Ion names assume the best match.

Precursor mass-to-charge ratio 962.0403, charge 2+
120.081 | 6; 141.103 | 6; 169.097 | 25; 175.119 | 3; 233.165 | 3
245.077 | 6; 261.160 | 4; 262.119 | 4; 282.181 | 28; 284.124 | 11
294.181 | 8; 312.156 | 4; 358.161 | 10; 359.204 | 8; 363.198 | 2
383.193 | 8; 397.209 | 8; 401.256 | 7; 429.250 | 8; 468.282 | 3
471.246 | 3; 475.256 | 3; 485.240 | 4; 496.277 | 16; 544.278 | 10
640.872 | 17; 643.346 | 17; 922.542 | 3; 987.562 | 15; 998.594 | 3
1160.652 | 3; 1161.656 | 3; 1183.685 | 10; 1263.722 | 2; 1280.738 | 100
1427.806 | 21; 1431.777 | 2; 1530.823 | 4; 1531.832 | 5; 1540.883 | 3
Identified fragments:
175.12  y(1) +R
359.20  y(3) +PS
987.56  y(9)
1183.69  y(11) +PV
1280.74  y(12) +P
640.87  y(12)++
1427.81  y(13) +F
1540.88  y(14) +L
312.16  b(3) +VDP
383.19  b(4) +A
496.28  b(5) +L
643.35  b(6) +F
1263.72  y(12)-NH3
468.28  a(5)
141.10  internal PA-CO
169.10  internal PA
233.17  internal LF-CO
261.16  internal LF
282.18  internal PAL
284.12  internal DPA
294.18  internal PPV
397.21  internal DPAL
429.25  internal PALF
120.08  Imm-F
Sequences that fit:
1. VDPALFPPVPLFTAVPSR (90%)
Theoretical neutral mass: 1922.0666 Da | Error: -0.3 ppm | Cleavages seen: 8 of 17 | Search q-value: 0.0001 | Protein's organism: Homo sapiens | Measured neutral mass: 1922.066 Da | Stretches of unproven order: V1-P3, P8-V9, P10-V15, P16-S17

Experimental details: Recorded for this sample: material: SDS-PAGE gel band of immunoprecipitate; treatment: immunoprecipitation with monoclonal antibody; extract: antibody pull-down, in-gel digest. Proteins were proteolysed with trypsin. Fragmentation was carried out by HCD.